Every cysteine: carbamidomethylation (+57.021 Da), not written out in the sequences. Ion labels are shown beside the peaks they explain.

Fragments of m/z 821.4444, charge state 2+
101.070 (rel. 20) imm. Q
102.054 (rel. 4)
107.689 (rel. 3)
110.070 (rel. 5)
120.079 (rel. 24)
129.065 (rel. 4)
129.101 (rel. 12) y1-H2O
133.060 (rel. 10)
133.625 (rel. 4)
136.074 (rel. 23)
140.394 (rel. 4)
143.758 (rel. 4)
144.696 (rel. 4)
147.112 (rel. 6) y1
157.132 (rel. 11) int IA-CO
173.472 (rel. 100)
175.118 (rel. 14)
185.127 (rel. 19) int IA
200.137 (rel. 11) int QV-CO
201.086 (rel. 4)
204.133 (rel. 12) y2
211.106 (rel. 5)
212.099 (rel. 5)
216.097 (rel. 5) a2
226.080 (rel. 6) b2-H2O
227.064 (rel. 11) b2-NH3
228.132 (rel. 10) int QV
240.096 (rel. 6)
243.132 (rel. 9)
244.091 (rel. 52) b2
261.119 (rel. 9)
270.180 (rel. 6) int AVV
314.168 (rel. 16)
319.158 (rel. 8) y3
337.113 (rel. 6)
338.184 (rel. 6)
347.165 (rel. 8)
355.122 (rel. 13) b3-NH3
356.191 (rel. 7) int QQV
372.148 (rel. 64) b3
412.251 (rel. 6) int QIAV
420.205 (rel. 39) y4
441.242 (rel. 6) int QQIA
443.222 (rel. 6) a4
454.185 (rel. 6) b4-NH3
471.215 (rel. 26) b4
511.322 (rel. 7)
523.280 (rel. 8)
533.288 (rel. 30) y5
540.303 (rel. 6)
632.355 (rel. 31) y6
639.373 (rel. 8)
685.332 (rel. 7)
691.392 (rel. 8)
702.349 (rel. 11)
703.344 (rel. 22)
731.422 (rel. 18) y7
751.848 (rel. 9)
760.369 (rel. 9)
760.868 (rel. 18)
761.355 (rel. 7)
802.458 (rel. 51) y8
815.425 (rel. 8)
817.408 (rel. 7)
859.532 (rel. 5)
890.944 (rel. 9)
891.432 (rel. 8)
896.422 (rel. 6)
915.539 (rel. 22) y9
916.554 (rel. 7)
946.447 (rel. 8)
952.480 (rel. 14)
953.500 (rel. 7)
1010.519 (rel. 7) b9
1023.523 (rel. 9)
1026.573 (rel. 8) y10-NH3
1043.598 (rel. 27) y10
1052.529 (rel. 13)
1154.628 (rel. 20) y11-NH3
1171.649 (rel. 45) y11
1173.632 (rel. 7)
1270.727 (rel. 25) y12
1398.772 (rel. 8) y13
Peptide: DQQVQQIAVVITDGK - very high
Precursor error: +0.5 ppm; Explained intensity: 57%; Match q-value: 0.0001; Precursor neutral mass: 1640.874 Da; Order taken from the database: D1-Q2

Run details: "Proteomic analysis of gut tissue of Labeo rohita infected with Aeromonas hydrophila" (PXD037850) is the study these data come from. Sample: Labeo rohita. Sample details: material: intestine tissue; treatment: vehicle (PBS injection); time: 48 hours post infection. Digestion protease: trypsin. Acquired on Orbitrap Fusion with HCD.